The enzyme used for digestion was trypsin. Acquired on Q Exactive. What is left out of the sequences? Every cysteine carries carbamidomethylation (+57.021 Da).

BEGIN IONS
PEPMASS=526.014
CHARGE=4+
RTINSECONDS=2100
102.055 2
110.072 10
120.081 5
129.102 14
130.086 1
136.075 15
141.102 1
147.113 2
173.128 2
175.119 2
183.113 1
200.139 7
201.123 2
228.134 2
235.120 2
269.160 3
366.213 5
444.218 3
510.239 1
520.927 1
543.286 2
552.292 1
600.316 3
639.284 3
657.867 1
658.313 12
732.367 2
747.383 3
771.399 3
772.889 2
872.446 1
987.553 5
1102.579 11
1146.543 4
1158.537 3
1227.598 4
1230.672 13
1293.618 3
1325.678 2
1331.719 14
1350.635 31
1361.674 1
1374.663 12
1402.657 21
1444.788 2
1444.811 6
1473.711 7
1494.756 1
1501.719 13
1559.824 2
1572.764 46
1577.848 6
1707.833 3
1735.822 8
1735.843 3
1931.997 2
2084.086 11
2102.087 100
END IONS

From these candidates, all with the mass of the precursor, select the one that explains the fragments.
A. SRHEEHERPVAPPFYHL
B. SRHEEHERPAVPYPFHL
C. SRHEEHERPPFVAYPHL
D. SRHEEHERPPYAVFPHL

C

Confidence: 99%
Fragment assignments: imm. E (102.055); imm. H (110.072); imm. F (120.081); imm. Y (136.075); y2 (269.160); y3 (366.213); b4 (510.239); y5 (600.316); b5 (639.284); b9 (1158.537); a11 (1374.663); b11 (1402.657); b12 (1501.719); b13 (1572.764); a14 (1707.833); b14 (1735.822)